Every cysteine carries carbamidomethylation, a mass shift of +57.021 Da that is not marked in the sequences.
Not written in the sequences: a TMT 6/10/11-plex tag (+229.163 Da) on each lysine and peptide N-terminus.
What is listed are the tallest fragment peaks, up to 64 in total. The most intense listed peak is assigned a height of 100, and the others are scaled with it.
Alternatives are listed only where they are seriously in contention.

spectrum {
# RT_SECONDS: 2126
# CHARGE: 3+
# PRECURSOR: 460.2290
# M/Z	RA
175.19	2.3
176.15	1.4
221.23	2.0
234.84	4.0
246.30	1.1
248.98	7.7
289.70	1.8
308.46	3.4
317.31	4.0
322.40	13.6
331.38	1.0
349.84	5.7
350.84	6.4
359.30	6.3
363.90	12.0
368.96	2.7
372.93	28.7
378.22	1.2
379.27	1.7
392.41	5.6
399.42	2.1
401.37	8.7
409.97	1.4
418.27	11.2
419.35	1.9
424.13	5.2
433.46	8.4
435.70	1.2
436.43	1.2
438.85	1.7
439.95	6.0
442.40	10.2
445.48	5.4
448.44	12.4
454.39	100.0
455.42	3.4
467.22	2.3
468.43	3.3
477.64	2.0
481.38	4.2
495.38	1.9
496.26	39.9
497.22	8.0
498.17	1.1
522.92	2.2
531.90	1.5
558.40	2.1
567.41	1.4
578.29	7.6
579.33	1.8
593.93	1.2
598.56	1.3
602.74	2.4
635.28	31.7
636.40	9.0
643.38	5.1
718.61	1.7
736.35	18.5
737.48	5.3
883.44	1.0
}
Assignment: EHFTGCTAAR
P(correct): 99%
PTMs: only the fixed ones; Theoretical neutral mass: 1377.6662 Da; Precursor mass error: -0.8 ppm; Bonds covered: 8 of 9; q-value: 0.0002; Taxon: Paratrimastix pyriformis; Observed mass: 1377.665 Da
What each peak is: 175.19 = y1, 317.31 = y3, 322.40 = b3(2+), 359.30 = b1, 363.90 = b4-H2O(2+), 372.93 = b4(2+), 401.37 = b5(2+), 418.27 = y4, 419.35 = y4+i, 433.46 = y8-H2O(2+), 442.40 = y8(2+), 454.39 = prec-H2O(3+), 481.38 = b6(2+), 496.26 = b2, 497.22 = b2+i, 558.40 = b8-H2O(2+), 578.29 = y5, 579.33 = y5+i, 602.74 = b9(2+), 635.28 = y6, 636.40 = y6+i, 643.38 = b3, 736.35 = y7, 737.48 = y7+i, 883.44 = y8

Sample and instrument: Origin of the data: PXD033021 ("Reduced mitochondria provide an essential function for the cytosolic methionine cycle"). The biological material was derived from Paratrimastix pyriformis. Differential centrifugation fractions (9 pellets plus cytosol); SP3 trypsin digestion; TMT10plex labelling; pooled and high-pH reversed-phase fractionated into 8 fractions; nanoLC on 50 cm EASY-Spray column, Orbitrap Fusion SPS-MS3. Sample details: material: cells; tmt channels: differential centrifugation subcellular fractions (LOPIT). Proteins were cut into peptides with trypsin. Acquisition details: instrument Orbitrap Fusion, fragmentation CID. Fragment tolerance: 0.5 m/z.